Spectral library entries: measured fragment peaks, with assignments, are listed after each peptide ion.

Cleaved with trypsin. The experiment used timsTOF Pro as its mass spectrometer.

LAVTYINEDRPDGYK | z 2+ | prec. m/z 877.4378
366.111 2
385.247 2 b4
465.178 4
530.297 2 b5-H2O
548.306 1 b5
579.276 2 y5
604.281 1
735.377 3 y6
850.403 1 y7
867.927 3
979.441 1 y8
1093.487 7 y9
1174.596 1
1206.571 3 y10
1287.629 3
1369.633 6 y11
1470.687 10 y12
1569.742 7 y13
1640.784 4 y14
1753.807 3
1753.869 100 parent
2565.778 1
Confidence: 99%

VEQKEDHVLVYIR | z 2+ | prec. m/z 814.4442
451.264 3 y3
550.332 2 y4
614.313 1 b5
663.415 4 y5
691.375 4 y11-H2O++
729.338 2 b6
762.484 3 y6
816.445 1
866.397 1 b7
899.542 5 y7
965.464 2 b8
1014.569 4 y8
1078.549 1 b9
1143.611 5 y9
1177.615 1 b10
1271.704 6 y10
1382.742 7 y11-NH3
1399.763 9 y11
1510.797 2 y12-H2O
1528.808 5 y12
1538.783 1
1591.845 1
1609.856 5
1627.876 100 parent
1628.437 1
2099.140 3
Confidence: 99%

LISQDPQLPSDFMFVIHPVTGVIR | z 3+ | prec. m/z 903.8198
331.122 9 internal SQD
339.208 5
358.165 3
377.178 2
401.183 2
424.250 2 b4-H2O
442.266 2 b4
447.183 2 internal PSDF
540.274 5 b5-NH3
553.300 2
556.234 6
557.289 18 b5
565.249 3
569.281 2
578.226 2 internal PSDFM
578.255 2
582.282 3
585.791 3
614.288 2
641.315 4
648.296 2
669.319 7
686.383 6
686.418 2
699.375 2
722.343 2
741.455 27 y7
784.417 3
797.401 2
799.418 4 y21+++
822.757 4
823.355 4
878.462 3 b8-NH3
878.515 11 y8
894.479 15
894.523 8
909.033 2
912.534 2
937.427 3
991.604 4 y9
993.614 2
1007.561 5
1020.532 2
1024.398 4
1032.501 2
1090.672 3 y10
1250.562 3
1316.522 2
1515.853 3 y13
1516.835 2
1563.785 5
1709.889 3
1806.851 3
1814.952 62 y16
1928.027 11 y17
2023.033 3
2056.085 7 y18
2153.146 100 y19
2235.137 3
2268.173 16 y20
2380.211 2
2396.231 5 y21
2483.272 17 y22
2709.424 25 parent
Confidence: 99%

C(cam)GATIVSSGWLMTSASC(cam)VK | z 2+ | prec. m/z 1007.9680
286.173 4 internal ATI
289.097 4 b3
317.089 4
372.128 11 b4-H2O
390.141 20 b4
390.159 3
406.217 4 y3
418.165 2
424.212 3
424.250 3
442.272 7
458.195 7
473.199 3
475.231 11 y4-H2O
476.200 2
485.214 28 b5-H2O
489.213 4
489.228 3
493.248 14 y4
503.224 32 b5
506.272 3
513.248 6
539.268 3
557.259 5
566.268 2
574.301 6 a6
584.284 21 b6-H2O
587.281 2
589.277 4
590.254 4
594.259 3
602.294 21 b6
608.286 4
636.247 3
651.308 14 y6
659.273 3
671.319 10 b7-H2O
683.309 4
688.252 3
689.321 8 b7
739.376 3
743.344 4
752.354 24 y7
753.371 3
758.344 9 b8-H2O
776.354 11 b8
815.435 3
833.371 8 b9
833.403 3
883.399 25 y8
928.965 4
996.479 23 y9
1001.439 3 b10-H2O
1134.522 4
1182.562 11 y10
1239.595 4 y11
1240.588 4 y11 isotope
1326.618 7 y12
1327.603 7
1357.035 3
1413.644 27 y13
1512.714 16 y14
1996.901 21
2014.935 100 parent
Confidence: 99%